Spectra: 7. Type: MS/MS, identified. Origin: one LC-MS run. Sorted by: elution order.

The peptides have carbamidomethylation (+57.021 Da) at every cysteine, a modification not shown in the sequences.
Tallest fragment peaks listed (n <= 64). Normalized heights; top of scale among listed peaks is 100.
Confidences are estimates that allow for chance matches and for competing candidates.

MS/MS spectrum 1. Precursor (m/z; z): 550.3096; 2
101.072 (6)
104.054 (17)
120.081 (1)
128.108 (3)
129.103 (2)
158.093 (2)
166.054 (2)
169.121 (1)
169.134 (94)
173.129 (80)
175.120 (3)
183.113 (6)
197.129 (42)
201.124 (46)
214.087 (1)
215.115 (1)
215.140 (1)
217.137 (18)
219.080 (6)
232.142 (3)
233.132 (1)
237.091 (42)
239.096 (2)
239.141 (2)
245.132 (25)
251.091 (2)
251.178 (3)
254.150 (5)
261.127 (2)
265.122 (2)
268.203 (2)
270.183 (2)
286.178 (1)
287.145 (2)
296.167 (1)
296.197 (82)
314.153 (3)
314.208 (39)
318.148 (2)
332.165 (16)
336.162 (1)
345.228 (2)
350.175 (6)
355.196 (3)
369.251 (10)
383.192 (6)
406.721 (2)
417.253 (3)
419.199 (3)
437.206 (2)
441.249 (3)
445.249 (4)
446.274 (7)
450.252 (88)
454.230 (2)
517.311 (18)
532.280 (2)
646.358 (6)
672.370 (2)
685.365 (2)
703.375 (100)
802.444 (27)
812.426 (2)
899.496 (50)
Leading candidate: TVPVGEATLGR (99%)
Molecular formula: C47H82N14O16
Protein's organism: Marchantia polymorpha
Marked peaks:
101.072 (6) (n/a)
104.054 (17) (n/a)
120.081 (1) (n/a)
128.108 (3) (n/a)
129.103 (2) (n/a)
158.093 (2) (y1-NH3)
166.054 (2) (n/a)
169.121 (1) (n/a)
169.134 (94) (internal VP-CO)
173.129 (80) (a2)
175.120 (3) (y1)
183.113 (6) (b2-H2O)
197.129 (42) (internal VP)
201.124 (46) (b2)
214.087 (1) (n/a)
215.115 (1) (y2-NH3)
215.140 (1) (internal TL)
217.137 (18) (n/a)
219.080 (6) (n/a)
232.142 (3) (y2)
233.132 (1) (n/a)
237.091 (42) (n/a)
239.096 (2) (n/a)
239.141 (2) (n/a)
245.132 (25) (n/a)
251.091 (2) (n/a)
251.178 (3) (n/a)
254.150 (5) (internal PVG)
261.127 (2) (n/a)
265.122 (2) (n/a)
268.203 (2) (n/a)
270.183 (2) (a3)
286.178 (1) (internal ATL)
287.145 (2) (n/a)
296.167 (1) (n/a)
296.197 (82) (internal VPV)
314.153 (3) (n/a)
314.208 (39) (n/a)
318.148 (2) (n/a)
332.165 (16) (n/a)
336.162 (1) (n/a)
345.228 (2) (y3)
350.175 (6) (n/a)
355.196 (3) (n/a)
369.251 (10) (n/a)
383.192 (6) (internal PVGE)
406.721 (2) (n/a)
417.253 (3) (n/a)
419.199 (3) (n/a)
437.206 (2) (n/a)
441.249 (3) (y9-H2O++)
445.249 (4) (n/a)
446.274 (7) (y4)
450.252 (88) (y9++)
454.230 (2) (internal PVGEA)
517.311 (18) (y5)
532.280 (2) (n/a)
646.358 (6) (y6)
672.370 (2) (n/a)
685.365 (2) (y7-H2O)
703.375 (100) (y7)
802.444 (27) (y8)
812.426 (2) (n/a)
899.496 (50) (y9)

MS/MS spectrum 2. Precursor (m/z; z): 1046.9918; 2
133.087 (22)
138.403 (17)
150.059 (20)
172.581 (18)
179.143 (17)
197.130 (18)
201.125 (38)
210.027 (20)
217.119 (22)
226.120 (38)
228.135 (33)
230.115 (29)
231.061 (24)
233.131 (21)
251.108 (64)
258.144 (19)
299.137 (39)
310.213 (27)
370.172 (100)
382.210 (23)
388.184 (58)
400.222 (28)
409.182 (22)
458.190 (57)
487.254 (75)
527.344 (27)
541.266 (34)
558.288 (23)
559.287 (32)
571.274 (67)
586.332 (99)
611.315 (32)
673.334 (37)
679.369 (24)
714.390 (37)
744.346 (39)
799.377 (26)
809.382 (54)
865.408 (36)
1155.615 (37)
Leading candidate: SASAAVAADPETVNPQSFVTM (90%)
Molecular formula: C89H141N23O33S
Protein's organism: Marchantia polymorpha
Marked peaks:
133.087 (22) (n/a)
138.403 (17) (n/a)
150.059 (20) (y1)
172.581 (18) (n/a)
179.143 (17) (n/a)
197.130 (18) (n/a)
201.125 (38) (n/a)
210.027 (20) (n/a)
217.119 (22) (n/a)
226.120 (38) (n/a)
228.135 (33) (n/a)
230.115 (29) (internal ASA)
231.061 (24) (n/a)
233.131 (21) (n/a)
251.108 (64) (y2)
258.144 (19) (n/a)
299.137 (39) (b4-H2O)
310.213 (27) (n/a)
370.172 (100) (b5-H2O)
382.210 (23) (n/a)
388.184 (58) (b5)
400.222 (28) (n/a)
409.182 (22) (n/a)
458.190 (57) (n/a)
487.254 (75) (b6)
527.344 (27) (n/a)
541.266 (34) (internal PETVN)
558.288 (23) (b7)
559.287 (32) (internal PQSFV)
571.274 (67) (n/a)
586.332 (99) (n/a)
611.315 (32) (b8-H2O)
673.334 (37) (n/a)
679.369 (24) (n/a)
714.390 (37) (n/a)
744.346 (39) (b9)
799.377 (26) (n/a)
809.382 (54) (y7)
865.408 (36) (n/a)
1155.615 (37) (n/a)

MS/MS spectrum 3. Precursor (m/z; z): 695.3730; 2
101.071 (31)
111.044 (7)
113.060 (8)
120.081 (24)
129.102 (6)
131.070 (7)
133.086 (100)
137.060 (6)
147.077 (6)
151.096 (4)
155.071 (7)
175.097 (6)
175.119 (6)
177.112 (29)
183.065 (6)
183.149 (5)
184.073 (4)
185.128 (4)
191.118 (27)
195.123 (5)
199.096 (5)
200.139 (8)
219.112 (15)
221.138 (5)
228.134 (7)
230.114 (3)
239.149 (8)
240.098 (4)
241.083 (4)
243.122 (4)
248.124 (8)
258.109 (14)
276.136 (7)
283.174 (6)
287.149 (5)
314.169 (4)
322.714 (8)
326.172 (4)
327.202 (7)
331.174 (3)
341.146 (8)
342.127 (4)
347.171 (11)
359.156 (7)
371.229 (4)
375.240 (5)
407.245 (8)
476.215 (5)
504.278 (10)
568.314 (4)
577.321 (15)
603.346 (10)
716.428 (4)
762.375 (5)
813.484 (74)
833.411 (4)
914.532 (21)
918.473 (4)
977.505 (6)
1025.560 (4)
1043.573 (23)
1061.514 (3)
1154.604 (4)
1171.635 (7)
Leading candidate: AFQETPIVEVTR (99%)
Molecular formula: C62H100N16O20
Marked peaks:
101.071 (31) (imm. Q)
111.044 (7) (n/a)
113.060 (8) (n/a)
120.081 (24) (imm. F)
129.102 (6) (n/a)
131.070 (7) (n/a)
133.086 (100) (n/a)
137.060 (6) (n/a)
147.077 (6) (n/a)
151.096 (4) (n/a)
155.071 (7) (n/a)
175.097 (6) (n/a)
175.119 (6) (y1)
177.112 (29) (n/a)
183.065 (6) (n/a)
183.149 (5) (n/a)
184.073 (4) (n/a)
185.128 (4) (n/a)
191.118 (27) (a2)
195.123 (5) (n/a)
199.096 (5) (n/a)
200.139 (8) (n/a)
219.112 (15) (b2)
221.138 (5) (n/a)
228.134 (7) (n/a)
230.114 (3) (internal QE-CO)
239.149 (8) (n/a)
240.098 (4) (internal QE-H2O)
241.083 (4) (n/a)
243.122 (4) (n/a)
248.124 (8) (n/a)
258.109 (14) (internal QE)
276.136 (7) (internal FQ)
283.174 (6) (n/a)
287.149 (5) (n/a)
314.169 (4) (n/a)
322.714 (8) (n/a)
326.172 (4) (n/a)
327.202 (7) (n/a)
331.174 (3) (n/a)
341.146 (8) (internal QET-H2O)
342.127 (4) (n/a)
347.171 (11) (b3)
359.156 (7) (internal QET)
371.229 (4) (n/a)
375.240 (5) (n/a)
407.245 (8) (y7++)
476.215 (5) (b4)
504.278 (10) (y4)
568.314 (4) (n/a)
577.321 (15) (n/a)
603.346 (10) (y5)
716.428 (4) (y6)
762.375 (5) (n/a)
813.484 (74) (y7)
833.411 (4) (n/a)
914.532 (21) (y8)
918.473 (4) (n/a)
977.505 (6) (n/a)
1025.560 (4) (y9-H2O)
1043.573 (23) (y9)
1061.514 (3) (n/a)
1154.604 (4) (y10-NH3)
1171.635 (7) (y10)

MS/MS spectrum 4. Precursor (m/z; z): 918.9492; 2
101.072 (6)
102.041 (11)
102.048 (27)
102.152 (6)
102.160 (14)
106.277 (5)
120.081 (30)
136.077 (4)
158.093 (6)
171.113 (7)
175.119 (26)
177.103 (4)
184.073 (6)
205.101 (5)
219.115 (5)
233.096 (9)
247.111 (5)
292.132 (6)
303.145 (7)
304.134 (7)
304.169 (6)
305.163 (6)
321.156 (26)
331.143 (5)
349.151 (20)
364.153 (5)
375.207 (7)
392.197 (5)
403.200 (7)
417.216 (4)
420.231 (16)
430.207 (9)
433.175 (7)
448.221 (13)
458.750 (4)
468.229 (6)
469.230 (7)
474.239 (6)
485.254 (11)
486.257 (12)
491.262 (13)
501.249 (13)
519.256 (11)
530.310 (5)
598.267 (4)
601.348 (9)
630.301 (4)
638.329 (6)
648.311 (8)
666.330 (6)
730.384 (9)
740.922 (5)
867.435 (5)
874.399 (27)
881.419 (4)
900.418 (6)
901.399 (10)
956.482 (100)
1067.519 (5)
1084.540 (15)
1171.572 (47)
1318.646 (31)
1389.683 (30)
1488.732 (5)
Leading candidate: GSGFVAFSQPEEANRAVA (99%)
Molecular formula: C80H121N23O27
Marked peaks:
101.072 (6) (imm. Q)
102.041 (11) (n/a)
102.048 (27) (n/a)
102.152 (6) (n/a)
102.160 (14) (n/a)
106.277 (5) (n/a)
120.081 (30) (imm. F)
136.077 (4) (n/a)
158.093 (6) (n/a)
171.113 (7) (y2-H2O)
175.119 (26) (n/a)
177.103 (4) (n/a)
184.073 (6) (b3-H2O)
205.101 (5) (n/a)
219.115 (5) (internal AF)
233.096 (9) (n/a)
247.111 (5) (n/a)
292.132 (6) (internal SGF)
303.145 (7) (n/a)
304.134 (7) (n/a)
304.169 (6) (internal GFV)
305.163 (6) (n/a)
321.156 (26) (a4)
331.143 (5) (b4-H2O)
349.151 (20) (b4)
364.153 (5) (n/a)
375.207 (7) (internal GFVA)
392.197 (5) (n/a)
403.200 (7) (n/a)
417.216 (4) (n/a)
420.231 (16) (n/a)
430.207 (9) (b5-H2O)
433.175 (7) (n/a)
448.221 (13) (b5)
458.750 (4) (n/a)
468.229 (6) (n/a)
469.230 (7) (n/a)
474.239 (6) (n/a)
485.254 (11) (n/a)
486.257 (12) (n/a)
491.262 (13) (a6)
501.249 (13) (b6-H2O)
519.256 (11) (b6)
530.310 (5) (y5)
598.267 (4) (n/a)
601.348 (9) (y6)
630.301 (4) (n/a)
638.329 (6) (a7)
648.311 (8) (b7-H2O)
666.330 (6) (b7)
730.384 (9) (y7)
740.922 (5) (n/a)
867.435 (5) (n/a)
874.399 (27) (n/a)
881.419 (4) (b9)
900.418 (6) (n/a)
901.399 (10) (n/a)
956.482 (100) (y9)
1067.519 (5) (y10-NH3)
1084.540 (15) (y10)
1171.572 (47) (y11)
1318.646 (31) (y12)
1389.683 (30) (y13)
1488.732 (5) (y14)

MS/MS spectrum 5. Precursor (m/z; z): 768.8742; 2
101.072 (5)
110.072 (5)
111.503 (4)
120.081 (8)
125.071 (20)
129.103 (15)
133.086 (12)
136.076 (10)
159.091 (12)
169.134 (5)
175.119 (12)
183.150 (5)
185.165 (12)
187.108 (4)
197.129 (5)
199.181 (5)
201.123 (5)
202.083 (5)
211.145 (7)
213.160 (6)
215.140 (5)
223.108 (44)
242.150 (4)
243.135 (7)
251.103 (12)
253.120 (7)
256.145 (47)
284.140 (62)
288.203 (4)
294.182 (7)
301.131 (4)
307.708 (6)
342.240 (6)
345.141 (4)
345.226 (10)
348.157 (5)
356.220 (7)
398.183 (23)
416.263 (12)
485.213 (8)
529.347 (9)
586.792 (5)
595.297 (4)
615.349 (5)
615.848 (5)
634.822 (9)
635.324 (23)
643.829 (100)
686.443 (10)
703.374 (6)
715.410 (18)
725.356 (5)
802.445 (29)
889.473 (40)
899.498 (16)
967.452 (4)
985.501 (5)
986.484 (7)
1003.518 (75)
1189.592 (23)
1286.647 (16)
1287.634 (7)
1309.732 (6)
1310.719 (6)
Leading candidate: SYPWNSSGEIAGLR (99%)
Molecular formula: C68H101N19O22
Protein's organism: Marchantia polymorpha
Marked peaks:
101.072 (5) (n/a)
110.072 (5) (n/a)
111.503 (4) (n/a)
120.081 (8) (n/a)
125.071 (20) (n/a)
129.103 (15) (n/a)
133.086 (12) (n/a)
136.076 (10) (imm. Y)
159.091 (12) (imm. W)
169.134 (5) (n/a)
175.119 (12) (y1)
183.150 (5) (n/a)
185.165 (12) (n/a)
187.108 (4) (n/a)
197.129 (5) (n/a)
199.181 (5) (n/a)
201.123 (5) (n/a)
202.083 (5) (internal NS)
211.145 (7) (n/a)
213.160 (6) (n/a)
215.140 (5) (internal EI-CO)
223.108 (44) (a2)
242.150 (4) (internal IAG)
243.135 (7) (internal EI)
251.103 (12) (b2)
253.120 (7) (n/a)
256.145 (47) (internal PW-CO)
284.140 (62) (internal PW)
288.203 (4) (y2)
294.182 (7) (n/a)
301.131 (4) (internal WN)
307.708 (6) (n/a)
342.240 (6) (n/a)
345.141 (4) (n/a)
345.226 (10) (y3)
348.157 (5) (b3)
356.220 (7) (n/a)
398.183 (23) (internal PWN)
416.263 (12) (y4)
485.213 (8) (internal PWNS)
529.347 (9) (y5)
586.792 (5) (y11-NH3++)
595.297 (4) (y11++)
615.349 (5) (n/a)
615.848 (5) (n/a)
634.822 (9) (y12-H2O++)
635.324 (23) (n/a)
643.829 (100) (y12++)
686.443 (10) (n/a)
703.374 (6) (n/a)
715.410 (18) (y7)
725.356 (5) (y13++)
802.445 (29) (y8)
889.473 (40) (y9)
899.498 (16) (n/a)
967.452 (4) (n/a)
985.501 (5) (y10-H2O)
986.484 (7) (y10-NH3)
1003.518 (75) (y10)
1189.592 (23) (y11)
1286.647 (16) (y12)
1287.634 (7) (n/a)
1309.732 (6) (n/a)
1310.719 (6) (n/a)

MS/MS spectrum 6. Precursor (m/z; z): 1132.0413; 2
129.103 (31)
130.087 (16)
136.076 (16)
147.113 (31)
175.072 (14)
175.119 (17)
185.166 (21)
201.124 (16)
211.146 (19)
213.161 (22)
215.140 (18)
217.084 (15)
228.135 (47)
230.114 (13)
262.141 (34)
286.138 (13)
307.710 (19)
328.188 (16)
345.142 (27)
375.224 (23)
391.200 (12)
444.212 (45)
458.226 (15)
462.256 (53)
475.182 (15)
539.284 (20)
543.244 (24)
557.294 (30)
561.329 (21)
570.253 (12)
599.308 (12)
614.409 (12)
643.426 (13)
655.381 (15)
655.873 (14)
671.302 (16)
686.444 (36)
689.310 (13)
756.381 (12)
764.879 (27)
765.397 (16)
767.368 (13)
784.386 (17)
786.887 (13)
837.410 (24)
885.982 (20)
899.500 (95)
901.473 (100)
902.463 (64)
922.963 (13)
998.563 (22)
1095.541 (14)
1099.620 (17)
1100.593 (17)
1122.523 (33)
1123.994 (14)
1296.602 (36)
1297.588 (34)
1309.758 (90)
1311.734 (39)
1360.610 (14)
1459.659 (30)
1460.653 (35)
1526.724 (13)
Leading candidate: SSENGLTLYSNGHPNEVSLDK with an M+2 precursor (99%)
Molecular formula: C95H149N27O37
Marked peaks:
129.103 (31) (y1-H2O)
130.087 (16) (y1-NH3)
136.076 (16) (imm. Y)
147.113 (31) (y1)
175.072 (14) (b2)
175.119 (17) (n/a)
185.166 (21) (n/a)
201.124 (16) (n/a)
211.146 (19) (n/a)
213.161 (22) (n/a)
215.140 (18) (n/a)
217.084 (15) (n/a)
228.135 (47) (n/a)
230.114 (13) (n/a)
262.141 (34) (y2)
286.138 (13) (n/a)
307.710 (19) (n/a)
328.188 (16) (n/a)
345.142 (27) (n/a)
375.224 (23) (y3)
391.200 (12) (n/a)
444.212 (45) (n/a)
458.226 (15) (n/a)
462.256 (53) (y4)
475.182 (15) (b5)
539.284 (20) (n/a)
543.244 (24) (n/a)
557.294 (30) (n/a)
561.329 (21) (y5)
570.253 (12) (b6-H2O)
599.308 (12) (n/a)
614.409 (12) (n/a)
643.426 (13) (n/a)
655.381 (15) (n/a)
655.873 (14) (n/a)
671.302 (16) (b7-H2O)
686.444 (36) (n/a)
689.310 (13) (b7)
756.381 (12) (n/a)
764.879 (27) (n/a)
765.397 (16) (n/a)
767.368 (13) (n/a)
784.386 (17) (b8-H2O)
786.887 (13) (y14++)
837.410 (24) (y15++)
885.982 (20) (n/a)
899.500 (95) (n/a)
901.473 (100) (y8)
902.463 (64) (n/a)
922.963 (13) (n/a)
998.563 (22) (n/a)
1095.541 (14) (y10)
1099.620 (17) (n/a)
1100.593 (17) (n/a)
1122.523 (33) (parent-NH3++)
1123.994 (14) (n/a)
1296.602 (36) (y12)
1297.588 (34) (n/a)
1309.758 (90) (n/a)
1311.734 (39) (n/a)
1360.610 (14) (b13)
1459.659 (30) (y13)
1460.653 (35) (y13 isotope)
1526.724 (13) (n/a)

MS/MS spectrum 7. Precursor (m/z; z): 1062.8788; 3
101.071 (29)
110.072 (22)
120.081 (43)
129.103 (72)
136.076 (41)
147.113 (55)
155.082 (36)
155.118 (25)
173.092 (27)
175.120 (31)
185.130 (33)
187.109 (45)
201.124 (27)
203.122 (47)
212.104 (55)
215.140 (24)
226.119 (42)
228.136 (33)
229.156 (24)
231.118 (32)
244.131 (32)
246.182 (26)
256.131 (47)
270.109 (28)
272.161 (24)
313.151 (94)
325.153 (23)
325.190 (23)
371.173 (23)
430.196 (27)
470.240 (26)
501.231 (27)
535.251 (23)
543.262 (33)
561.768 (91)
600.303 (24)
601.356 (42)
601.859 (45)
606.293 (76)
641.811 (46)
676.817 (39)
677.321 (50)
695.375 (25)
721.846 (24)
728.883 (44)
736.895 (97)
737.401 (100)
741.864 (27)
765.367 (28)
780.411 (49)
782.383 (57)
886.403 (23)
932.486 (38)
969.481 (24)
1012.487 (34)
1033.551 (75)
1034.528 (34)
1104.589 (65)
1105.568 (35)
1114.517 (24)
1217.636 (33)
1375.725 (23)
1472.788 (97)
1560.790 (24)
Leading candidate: VMPNTPCLVGETAAALSPGTLATTEDVELVK with an M+2 precursor (90%)
Molecular formula: C137H230N34O48S2
Protein's organism: Marchantia polymorpha
Marked peaks:
101.071 (29) (n/a)
110.072 (22) (n/a)
120.081 (43) (n/a)
129.103 (72) (y1-H2O)
136.076 (41) (n/a)
147.113 (55) (y1)
155.082 (36) (n/a)
155.118 (25) (n/a)
173.092 (27) (n/a)
175.120 (31) (n/a)
185.130 (33) (n/a)
187.109 (45) (n/a)
201.124 (27) (n/a)
203.122 (47) (a2)
212.104 (55) (n/a)
215.140 (24) (n/a)
226.119 (42) (internal TAA-H2O)
228.136 (33) (n/a)
229.156 (24) (y2-NH3)
231.118 (32) (b2)
244.131 (32) (internal TAA)
246.182 (26) (y2)
256.131 (47) (internal PGT)
270.109 (28) (n/a)
272.161 (24) (internal ALS)
313.151 (94) (internal PNT)
325.153 (23) (n/a)
325.190 (23) (n/a)
371.173 (23) (internal PCL)
430.196 (27) (n/a)
470.240 (26) (n/a)
501.231 (27) (n/a)
535.251 (23) (n/a)
543.262 (33) (b5)
561.768 (91) (n/a)
600.303 (24) (n/a)
601.356 (42) (n/a)
601.859 (45) (n/a)
606.293 (76) (n/a)
641.811 (46) (n/a)
676.817 (39) (n/a)
677.321 (50) (n/a)
695.375 (25) (n/a)
721.846 (24) (n/a)
728.883 (44) (n/a)
736.895 (97) (y14++)
737.401 (100) (y14++ isotope)
741.864 (27) (n/a)
765.367 (28) (n/a)
780.411 (49) (y15++)
782.383 (57) (n/a)
886.403 (23) (n/a)
932.486 (38) (y8)
969.481 (24) (n/a)
1012.487 (34) (b9)
1033.551 (75) (y9)
1034.528 (34) (n/a)
1104.589 (65) (y10)
1105.568 (35) (n/a)
1114.517 (24) (n/a)
1217.636 (33) (n/a)
1375.725 (23) (y13)
1472.788 (97) (y14)
1560.790 (24) (n/a)

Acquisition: Origin (species): Marchantia polymorpha. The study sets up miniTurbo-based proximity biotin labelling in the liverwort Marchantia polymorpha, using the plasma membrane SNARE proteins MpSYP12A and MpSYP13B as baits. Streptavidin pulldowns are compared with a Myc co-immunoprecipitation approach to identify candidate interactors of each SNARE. The sample was digested using trypsin. Fragmentation: HCD; instrument: Q Exactive.